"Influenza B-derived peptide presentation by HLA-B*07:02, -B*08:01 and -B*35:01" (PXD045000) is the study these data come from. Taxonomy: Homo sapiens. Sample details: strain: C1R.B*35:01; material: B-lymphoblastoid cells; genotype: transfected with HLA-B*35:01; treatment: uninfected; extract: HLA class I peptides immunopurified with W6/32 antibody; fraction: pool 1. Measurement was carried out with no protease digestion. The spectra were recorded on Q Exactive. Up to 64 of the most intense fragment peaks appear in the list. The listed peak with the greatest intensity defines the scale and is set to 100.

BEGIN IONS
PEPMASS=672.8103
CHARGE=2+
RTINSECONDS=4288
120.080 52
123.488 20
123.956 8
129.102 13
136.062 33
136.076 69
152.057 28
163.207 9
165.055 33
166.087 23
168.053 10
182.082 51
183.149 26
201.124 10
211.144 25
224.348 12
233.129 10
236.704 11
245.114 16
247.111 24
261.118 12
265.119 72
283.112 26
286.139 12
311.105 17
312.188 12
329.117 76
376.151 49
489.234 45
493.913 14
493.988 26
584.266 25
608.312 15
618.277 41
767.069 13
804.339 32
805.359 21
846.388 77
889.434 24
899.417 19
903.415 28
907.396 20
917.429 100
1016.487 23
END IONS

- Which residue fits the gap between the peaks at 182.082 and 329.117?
  The observed gap, 147.035, agrees with the residue mass of methionine (M) with oxidation, 147.035.

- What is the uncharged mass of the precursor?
  It is 1343.606 Da, since (m/z − 1.00728) × 2 gives that value.

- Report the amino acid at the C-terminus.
  Y = tyrosine.

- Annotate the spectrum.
  182.08	y1 +Y
329.12	y2 +M(ox)
211.14	b2 +LP
489.23	b4 +YD
846.39	b7 +IED
917.43	b8 +A
1016.49	b9 +V
265.12	y2-CH4SO
311.11	y2-H2O
899.42	b8-H2O
183.15	a2
889.43	a8
286.14	internal DAV
376.15	internal PYD
618.28	internal PYDIE
136.08	imm Y

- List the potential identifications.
  LPYDIEDAVM(ox)Y
Reliability: 99%

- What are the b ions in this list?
  b2, b4, b7, b8 and b9.

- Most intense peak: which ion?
  The signal at m/z 917.429 is annotated b8: the first 8 residues (LPYDIEDA), charge 1+.